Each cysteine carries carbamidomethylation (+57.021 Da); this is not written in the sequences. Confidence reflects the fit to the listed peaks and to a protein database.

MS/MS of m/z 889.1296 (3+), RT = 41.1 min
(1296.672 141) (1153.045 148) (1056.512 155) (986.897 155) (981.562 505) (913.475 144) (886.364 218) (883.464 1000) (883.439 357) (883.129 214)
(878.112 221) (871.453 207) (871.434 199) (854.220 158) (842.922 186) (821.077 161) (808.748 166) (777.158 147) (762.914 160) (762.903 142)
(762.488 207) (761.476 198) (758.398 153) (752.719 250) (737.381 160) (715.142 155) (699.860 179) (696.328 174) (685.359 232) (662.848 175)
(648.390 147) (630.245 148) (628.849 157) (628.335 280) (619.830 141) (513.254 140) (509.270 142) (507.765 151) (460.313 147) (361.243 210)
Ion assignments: 883.46: precursor-NH3^3 | 981.56: y9 | 628.34: b11^2 | 685.36: b12^2 | 883.13: precursor-H2O^3 | 361.24: y3 | 871.43: b16^2 | 761.48: y7 | 842.92: b15^2 | 507.77: b9^2 | 648.39: y6 | 460.31: y4 | 913.48: b8 | 619.83: b11-NH3^2 | 1296.67: y12
Best hit: KQVLSNENTQLNSNNGYLSTVTIK
Confidence: 90%
Lower-ranked matches: none found
Elemental formula: C113H189N33O41; Calculated mass: 2664.3719 Da; Source protein: Complement C3 (C3, Q2UVX4); Location: 66-89; Taxon: Bos taurus; Neutral mass: 2664.367 Da; Order not shown by the fragments: K1-N8, Q10-L11, S13-N15, S19-T20, T22-K24

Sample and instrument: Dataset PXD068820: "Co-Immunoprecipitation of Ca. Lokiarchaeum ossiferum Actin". The sample under study is from Candidatus Lokiarchaeum ossiferum. Experimental condition: material: formaldehyde-crosslinked cell lysate; treatment: IgG beads (control); extract: immunoprecipitation, on-bead digest. Proteolytic enzyme: trypsin. Instrument used: timsTOF HT.